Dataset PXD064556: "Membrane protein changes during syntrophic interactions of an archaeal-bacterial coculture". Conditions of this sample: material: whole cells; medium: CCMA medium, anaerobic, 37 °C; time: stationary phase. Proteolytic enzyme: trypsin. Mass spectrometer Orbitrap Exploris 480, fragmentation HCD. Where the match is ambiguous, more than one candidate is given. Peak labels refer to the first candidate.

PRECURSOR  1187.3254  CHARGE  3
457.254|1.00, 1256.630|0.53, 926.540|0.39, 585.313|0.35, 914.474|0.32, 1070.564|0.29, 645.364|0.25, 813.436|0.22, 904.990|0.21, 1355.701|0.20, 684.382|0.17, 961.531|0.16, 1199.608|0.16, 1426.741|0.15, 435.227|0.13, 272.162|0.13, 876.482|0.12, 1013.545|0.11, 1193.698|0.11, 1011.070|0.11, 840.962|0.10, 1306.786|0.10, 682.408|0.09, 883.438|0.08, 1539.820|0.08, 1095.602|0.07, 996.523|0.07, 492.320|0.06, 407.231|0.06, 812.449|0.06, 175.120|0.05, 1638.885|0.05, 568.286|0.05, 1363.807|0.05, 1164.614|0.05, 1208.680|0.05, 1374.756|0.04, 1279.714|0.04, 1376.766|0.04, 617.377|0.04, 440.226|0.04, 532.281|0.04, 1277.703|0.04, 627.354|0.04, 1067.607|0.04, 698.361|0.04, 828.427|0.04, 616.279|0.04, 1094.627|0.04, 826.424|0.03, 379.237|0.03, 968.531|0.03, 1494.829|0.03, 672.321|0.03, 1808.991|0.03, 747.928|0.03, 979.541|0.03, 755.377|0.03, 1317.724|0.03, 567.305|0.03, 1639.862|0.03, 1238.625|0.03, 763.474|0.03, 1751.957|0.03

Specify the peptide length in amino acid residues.
Its length is 36 residues.

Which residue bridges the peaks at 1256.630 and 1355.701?
With a residue mass of 99.068, valine (V) matches the gap of 99.071.

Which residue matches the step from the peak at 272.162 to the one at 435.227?
The gap equals 163.065 and corresponds to tyrosine (Y), which has a residue mass of 163.063.

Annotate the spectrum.
175.120 y1 | 272.162 b3 | 379.237 int PLPA | 407.231 a4 | 435.227 b4 | 440.226 y4-NH3 | 457.254 y4 | 492.320 int PLPAL | 532.281 b5 | 568.286 y5-NH3 | 585.313 y5 | 627.354 b6-H2O | 645.364 b6 | 684.382 y6 | 914.474 y8 | 926.540 b9 | 996.523 y9-NH3 | 1013.545 y9 | 1070.564 y10 | 1094.627 b11 | 1193.698 b12 | 1199.608 y11 | 1238.625 y12-H2O | 1256.630 y12 | 1306.786 b13 | 1355.701 y13 | 1363.807 b14 | 1426.741 y14 | 1539.820 y15 | 1638.885 y16 | 1751.957 b18

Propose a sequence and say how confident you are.
TGLYPLPALPAVLGMEGAGIVLAVGEGVTEVQPGQR
Assignment confidence: very strong
Runners-up: none close

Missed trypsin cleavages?
No missed cleavages.

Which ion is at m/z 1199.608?
The m/z 1199.608 peak is y11, meaning the last 11 residues (EGVTEVQPGQR), charge 1+.